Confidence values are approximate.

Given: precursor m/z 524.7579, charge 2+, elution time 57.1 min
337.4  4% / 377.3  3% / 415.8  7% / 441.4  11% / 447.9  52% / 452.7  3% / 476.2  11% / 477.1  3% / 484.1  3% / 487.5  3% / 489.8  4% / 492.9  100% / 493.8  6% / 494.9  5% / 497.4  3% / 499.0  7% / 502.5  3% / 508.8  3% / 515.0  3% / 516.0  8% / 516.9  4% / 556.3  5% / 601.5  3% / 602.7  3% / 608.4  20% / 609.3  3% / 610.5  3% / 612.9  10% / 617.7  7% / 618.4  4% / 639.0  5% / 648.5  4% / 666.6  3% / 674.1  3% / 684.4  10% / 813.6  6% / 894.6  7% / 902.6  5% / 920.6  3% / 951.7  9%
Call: PGPLQDM[Oxidation]FK (secure, 99%)
Modified residues: oxidation on M7; Molecular formula: C47H73N11O14S; Calculated monoisotopic mass: 1047.5059 Da; Mass error: -4.5 ppm; Backbone bonds with an ion: 6 of 8; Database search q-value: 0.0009; Measured neutral mass: 1047.501 Da; Cleavage: one end was not made by the enzyme
Ion assignments: a4 (337.4), y3 (441.4), y7(2+) (447.9), b5-NH3 or y8(2+) (476.2), y4 (556.3), b6 (608.4), b6 isotope (609.3), y5 (684.4), y7 (894.6), b8 (902.6), y8 (951.7)

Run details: The biological material was derived from Mus musculus. The sample: run type: fraction series; material: brain; extract: whole proteome, in-gel tryptic digest; fraction: 11. The proteins had been digested by trypsin. The peptide ions were fragmented by CID; the mass spectrometer was LTQ Orbitrap. Expect fragment mass errors of up to 0.5 m/z.